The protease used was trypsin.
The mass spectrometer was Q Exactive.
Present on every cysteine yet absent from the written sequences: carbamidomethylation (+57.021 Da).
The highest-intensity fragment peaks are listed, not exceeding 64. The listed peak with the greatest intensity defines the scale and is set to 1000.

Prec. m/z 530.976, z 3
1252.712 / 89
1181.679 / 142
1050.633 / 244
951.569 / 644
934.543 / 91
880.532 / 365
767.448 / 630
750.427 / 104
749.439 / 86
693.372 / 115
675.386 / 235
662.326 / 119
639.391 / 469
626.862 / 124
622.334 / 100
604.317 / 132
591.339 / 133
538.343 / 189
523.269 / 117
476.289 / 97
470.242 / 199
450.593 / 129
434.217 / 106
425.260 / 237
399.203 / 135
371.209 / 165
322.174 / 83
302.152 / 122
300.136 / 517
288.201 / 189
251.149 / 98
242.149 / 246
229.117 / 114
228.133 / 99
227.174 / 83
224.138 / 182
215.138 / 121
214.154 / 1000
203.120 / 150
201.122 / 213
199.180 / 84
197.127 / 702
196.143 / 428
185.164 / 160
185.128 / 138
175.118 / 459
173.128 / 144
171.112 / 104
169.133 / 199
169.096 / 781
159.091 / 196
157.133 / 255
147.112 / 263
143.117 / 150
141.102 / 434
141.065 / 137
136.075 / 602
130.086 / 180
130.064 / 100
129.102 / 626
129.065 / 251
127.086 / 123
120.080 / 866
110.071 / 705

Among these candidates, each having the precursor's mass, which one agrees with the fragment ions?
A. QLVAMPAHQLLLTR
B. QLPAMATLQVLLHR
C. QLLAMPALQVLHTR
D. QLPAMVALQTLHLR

D, sequence QLPAMVALQTLHLR. Matching the b and y ions to the spectrum gives 6 for A, 10 for B, 3 for C and 16 for D.

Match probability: 0.99
Annotation: immonium H at 110.071 | PA-CO internal at 141.102 | VA-CO internal at 143.117 | AL-CO internal at 157.133 | PA internal at 169.096 | VA internal at 171.112 | y1 at 175.118 | AL internal at 185.128 | TL-H2O internal at 197.127 | a2 at 214.154 | TL internal at 215.138 | b2-H2O at 224.138 | b2 at 242.149 | LH internal at 251.149 | y2 at 288.201 | PAM internal at 300.136 | AMV internal at 302.152 | b3-NH3 at 322.174 | PAMV internal at 399.203 | y3 at 425.260 | y12+++ at 450.593 | PAMVA internal at 470.242 | y8++ at 476.289 | b5-H2O at 523.269 | y4 at 538.343 | y10++ at 591.339 | b6-H2O at 622.334 | y11++ at 626.862 | y5 at 639.391 | y12++ at 675.386 | b7-H2O at 693.372 | y6-H2O at 749.439 | y6-NH3 at 750.427 | y6 at 767.448 | y7 at 880.532 | y8-NH3 at 934.543 | y8 at 951.569 | y9 at 1050.633 | y10 at 1181.679 | y11 at 1252.712